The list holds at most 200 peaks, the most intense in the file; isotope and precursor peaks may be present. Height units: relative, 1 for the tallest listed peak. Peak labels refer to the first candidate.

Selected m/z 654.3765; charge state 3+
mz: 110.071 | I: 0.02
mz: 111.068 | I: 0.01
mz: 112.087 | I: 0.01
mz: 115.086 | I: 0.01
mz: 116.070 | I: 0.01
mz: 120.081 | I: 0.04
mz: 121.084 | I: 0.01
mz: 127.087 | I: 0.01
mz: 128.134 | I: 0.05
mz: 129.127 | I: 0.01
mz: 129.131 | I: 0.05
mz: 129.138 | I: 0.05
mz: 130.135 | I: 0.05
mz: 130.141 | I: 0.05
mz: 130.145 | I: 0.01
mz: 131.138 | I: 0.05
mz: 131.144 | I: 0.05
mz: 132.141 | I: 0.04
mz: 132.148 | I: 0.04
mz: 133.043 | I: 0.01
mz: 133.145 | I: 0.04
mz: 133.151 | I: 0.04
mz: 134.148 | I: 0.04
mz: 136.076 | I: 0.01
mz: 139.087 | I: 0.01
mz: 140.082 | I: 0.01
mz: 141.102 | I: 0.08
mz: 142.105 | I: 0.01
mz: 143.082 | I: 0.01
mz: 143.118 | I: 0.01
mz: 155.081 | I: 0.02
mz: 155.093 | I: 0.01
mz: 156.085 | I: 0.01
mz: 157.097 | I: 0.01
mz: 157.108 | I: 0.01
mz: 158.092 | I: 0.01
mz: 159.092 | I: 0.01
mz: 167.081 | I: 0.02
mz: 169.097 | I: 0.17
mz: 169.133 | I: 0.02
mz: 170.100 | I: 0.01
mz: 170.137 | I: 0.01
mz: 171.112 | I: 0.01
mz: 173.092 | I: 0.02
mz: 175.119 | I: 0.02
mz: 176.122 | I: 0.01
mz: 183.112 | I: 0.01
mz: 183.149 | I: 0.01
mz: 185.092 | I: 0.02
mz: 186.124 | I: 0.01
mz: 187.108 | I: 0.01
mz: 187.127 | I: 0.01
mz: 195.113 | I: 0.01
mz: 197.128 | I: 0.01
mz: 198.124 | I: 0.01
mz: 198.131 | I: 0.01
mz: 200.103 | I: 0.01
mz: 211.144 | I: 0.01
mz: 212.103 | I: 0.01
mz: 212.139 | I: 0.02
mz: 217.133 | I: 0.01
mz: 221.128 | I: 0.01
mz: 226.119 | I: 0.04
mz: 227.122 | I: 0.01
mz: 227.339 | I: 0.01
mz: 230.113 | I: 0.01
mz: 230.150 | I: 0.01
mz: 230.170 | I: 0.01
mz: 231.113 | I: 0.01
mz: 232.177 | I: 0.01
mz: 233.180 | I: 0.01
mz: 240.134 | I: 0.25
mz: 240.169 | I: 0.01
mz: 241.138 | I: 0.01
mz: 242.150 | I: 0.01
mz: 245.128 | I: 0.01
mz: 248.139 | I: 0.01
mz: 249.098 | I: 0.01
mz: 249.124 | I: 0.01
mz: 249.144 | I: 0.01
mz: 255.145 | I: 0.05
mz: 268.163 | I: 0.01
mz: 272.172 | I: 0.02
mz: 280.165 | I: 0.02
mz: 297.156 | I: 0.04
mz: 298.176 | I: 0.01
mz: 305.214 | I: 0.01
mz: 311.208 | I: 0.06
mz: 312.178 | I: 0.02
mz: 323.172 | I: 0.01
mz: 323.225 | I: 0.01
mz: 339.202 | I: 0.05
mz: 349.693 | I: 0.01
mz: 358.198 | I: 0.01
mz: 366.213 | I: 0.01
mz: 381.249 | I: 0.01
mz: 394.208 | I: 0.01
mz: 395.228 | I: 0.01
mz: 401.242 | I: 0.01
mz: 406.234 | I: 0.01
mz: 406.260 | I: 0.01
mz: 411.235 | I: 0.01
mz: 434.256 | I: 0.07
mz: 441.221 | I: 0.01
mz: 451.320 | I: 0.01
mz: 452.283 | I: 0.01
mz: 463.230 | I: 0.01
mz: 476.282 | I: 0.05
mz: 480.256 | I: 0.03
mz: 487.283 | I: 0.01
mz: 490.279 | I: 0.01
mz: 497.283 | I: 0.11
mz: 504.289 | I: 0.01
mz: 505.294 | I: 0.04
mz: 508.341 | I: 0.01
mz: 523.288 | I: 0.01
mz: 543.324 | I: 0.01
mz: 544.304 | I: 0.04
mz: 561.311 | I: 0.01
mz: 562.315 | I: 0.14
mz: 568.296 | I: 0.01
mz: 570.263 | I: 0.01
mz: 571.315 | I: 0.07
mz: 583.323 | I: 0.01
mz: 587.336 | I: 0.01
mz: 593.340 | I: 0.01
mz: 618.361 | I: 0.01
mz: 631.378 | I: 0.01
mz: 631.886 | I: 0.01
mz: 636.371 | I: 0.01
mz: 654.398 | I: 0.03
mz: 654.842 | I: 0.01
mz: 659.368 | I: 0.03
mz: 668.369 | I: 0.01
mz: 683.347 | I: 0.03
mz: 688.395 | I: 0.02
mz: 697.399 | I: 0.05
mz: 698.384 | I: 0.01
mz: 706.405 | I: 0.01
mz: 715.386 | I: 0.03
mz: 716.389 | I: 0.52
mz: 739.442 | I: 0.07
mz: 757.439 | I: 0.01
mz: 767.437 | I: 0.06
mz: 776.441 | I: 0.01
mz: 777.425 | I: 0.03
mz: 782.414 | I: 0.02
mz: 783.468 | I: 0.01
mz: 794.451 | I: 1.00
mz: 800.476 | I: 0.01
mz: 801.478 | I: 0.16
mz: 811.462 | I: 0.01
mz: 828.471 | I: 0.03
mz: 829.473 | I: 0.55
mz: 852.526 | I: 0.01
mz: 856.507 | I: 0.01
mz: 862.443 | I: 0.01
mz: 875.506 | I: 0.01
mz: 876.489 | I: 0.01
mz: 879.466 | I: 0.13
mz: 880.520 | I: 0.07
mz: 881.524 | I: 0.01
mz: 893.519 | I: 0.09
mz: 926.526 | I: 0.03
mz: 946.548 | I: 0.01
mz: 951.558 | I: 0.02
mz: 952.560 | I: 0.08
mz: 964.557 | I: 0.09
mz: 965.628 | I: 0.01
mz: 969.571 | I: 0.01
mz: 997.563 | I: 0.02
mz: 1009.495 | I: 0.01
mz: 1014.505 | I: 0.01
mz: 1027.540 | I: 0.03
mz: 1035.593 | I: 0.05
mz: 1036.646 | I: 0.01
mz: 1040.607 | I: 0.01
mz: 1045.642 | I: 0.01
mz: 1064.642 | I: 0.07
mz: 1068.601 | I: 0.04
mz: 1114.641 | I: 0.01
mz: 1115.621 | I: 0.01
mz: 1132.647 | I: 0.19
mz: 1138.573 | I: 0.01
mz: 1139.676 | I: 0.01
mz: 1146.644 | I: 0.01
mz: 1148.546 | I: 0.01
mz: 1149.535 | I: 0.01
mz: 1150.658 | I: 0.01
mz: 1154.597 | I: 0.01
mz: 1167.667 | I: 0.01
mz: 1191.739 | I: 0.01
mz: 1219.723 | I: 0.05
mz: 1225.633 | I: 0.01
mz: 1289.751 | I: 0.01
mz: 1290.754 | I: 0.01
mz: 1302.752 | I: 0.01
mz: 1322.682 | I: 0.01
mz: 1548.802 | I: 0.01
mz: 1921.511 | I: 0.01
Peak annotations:
* 175.12 = y1
* 272.17 = y2
* 497.28 = y4
* 249.14 = y4(2+)
* 697.40 = y6
* 794.45 = y7
* 893.52 = y8
* 964.56 = y9
* 1035.59 = y10
* 1132.65 = y11
* 1302.75 = y13
* 434.26 = b1
* 505.29 = b2
* 562.32 = b3
* 659.37 = b4
* 716.39 = b5
* 829.47 = b6
* 926.53 = b7
* 997.56 = b8
* 1068.60 = b9
* 1167.67 = b10
* 157.11 = y1-H2O
* 158.09 = y1-NH3
* 255.15 = y2-NH3
* 480.26 = y4-NH3
* 593.34 = y5-NH3
* 776.44 = y7-H2O
* 777.43 = y7-NH3
* 875.51 = y8-H2O
* 876.49 = y8-NH3
* 946.55 = y9-H2O
* 1114.64 = y11-H2O
* 1115.62 = y11-NH3
* 487.28 = b2-H2O
* 544.30 = b3-H2O
* 698.38 = b5-H2O
* 811.46 = b6-H2O
* 406.26 = a1
* 631.38 = a4
* 688.40 = a5
* 801.48 = a6
* 969.57 = a8
* 1040.61 = a9
* 1139.68 = a10
* 115.09 = int. AA-CO
* 127.09 = int. GP-CO
* 141.10 = int. PA-CO
* 143.08 = int. AA
* 143.12 = int. GL-CO
* 155.08 = int. GP
* 157.10 = int. PS-CO
* 167.08 = int. PS-H2O
* 169.10 = int. PA
* 169.13 = int. VP-CO
* 171.11 = int. GL
* 183.15 = int. LP-CO
* 185.09 = int. PS
* 197.13 = int. VP
* 198.12 = int. PQ-CO
* 211.14 = int. LP
* 212.10 = int. GPG
* 226.12 = int. PQ
* 240.13 = int. PAA
* 242.15 = int. AAV
* 268.16 = int. PGL
* 280.17 = int. PSL-H2O
* 298.18 = int. PSL
* 323.17 = int. PQP
* 339.20 = int. LPQ
* 395.23 = int. PSLP
* 523.29 = int. PSLPQ
* 112.09 = R-NH3 immonium
* 305.21 = tag ion
* 128.13 = tag reporter
* 129.13 = tag reporter
* 129.13 = tag reporter
* 129.14 = tag reporter
* 130.14 = tag reporter
* 130.14 = tag reporter
* 130.15 = tag reporter
* 131.14 = tag reporter
* 131.14 = tag reporter
* 132.14 = tag reporter
* 132.15 = tag reporter
* 133.15 = tag reporter
* 133.15 = tag reporter
* 134.15 = tag reporter
* 142.11 = int. PA-CO isotope
* 156.09 = int. GP isotope
* 170.10 = int. PA isotope
* 170.14 = int. VP-CO isotope
* 176.12 = y1 isotope
* 198.13 = int. VP isotope
* 227.12 = int. PQ isotope
* 241.14 = int. PAA isotope
Peptide: [TMTpro]-EAGPGLPAAVPSLPQPR
P(correct): 0.99
Elemental formula: C82[13C]7H146N22[15N]2O25
Precursor error: +0.5 ppm
Backbone bonds with an ion: 14 of 16
Taxon: Rattus norvegicus

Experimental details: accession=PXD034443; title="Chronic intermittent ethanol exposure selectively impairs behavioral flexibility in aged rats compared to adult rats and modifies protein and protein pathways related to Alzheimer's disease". The sample is from Rattus norvegicus. Proteins were cut into peptides with trypsin. Spectra from Q Exactive HF.